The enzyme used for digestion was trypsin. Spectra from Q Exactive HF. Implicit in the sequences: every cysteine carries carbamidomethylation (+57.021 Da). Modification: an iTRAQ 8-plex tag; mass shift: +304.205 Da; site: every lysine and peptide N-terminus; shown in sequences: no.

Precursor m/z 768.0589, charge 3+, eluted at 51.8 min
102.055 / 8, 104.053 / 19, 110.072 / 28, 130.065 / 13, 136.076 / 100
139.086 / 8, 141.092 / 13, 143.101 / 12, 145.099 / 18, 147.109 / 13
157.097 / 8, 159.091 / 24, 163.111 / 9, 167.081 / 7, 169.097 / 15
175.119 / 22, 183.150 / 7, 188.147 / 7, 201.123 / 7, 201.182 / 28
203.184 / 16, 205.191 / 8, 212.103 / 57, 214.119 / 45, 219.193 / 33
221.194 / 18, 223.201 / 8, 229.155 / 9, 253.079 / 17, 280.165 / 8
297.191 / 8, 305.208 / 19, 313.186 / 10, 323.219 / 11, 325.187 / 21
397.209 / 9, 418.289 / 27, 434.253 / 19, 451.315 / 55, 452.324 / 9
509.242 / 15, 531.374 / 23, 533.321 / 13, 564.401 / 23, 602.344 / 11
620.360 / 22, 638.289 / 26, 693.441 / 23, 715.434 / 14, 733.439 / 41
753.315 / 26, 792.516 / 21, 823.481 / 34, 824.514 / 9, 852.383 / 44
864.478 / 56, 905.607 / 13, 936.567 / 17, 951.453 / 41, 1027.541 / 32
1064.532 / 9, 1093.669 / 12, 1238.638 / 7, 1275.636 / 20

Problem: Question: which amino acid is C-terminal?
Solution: Arginine [R].

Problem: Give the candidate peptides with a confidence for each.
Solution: EVSLMYPNIVVDEYGNR
Confidence: 99%

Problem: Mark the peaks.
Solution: imm(E) = 102.06, imm(M) = 104.05, imm(Y) = 136.08, y1 = 175.12, int SL = 201.12, int PN = 212.10, int PNI = 325.19, b1 = 434.25, y4 = 509.24, b2 = 533.32, b3-H2O = 602.34, b3 = 620.36, y5 = 638.29, b4-H2O = 715.43, b4 = 733.44, y6 = 753.32, y7 = 852.38, b5 = 864.48, y8 = 951.45, b6 = 1027.54, y9 = 1064.53, b8 = 1238.64, y11 = 1275.64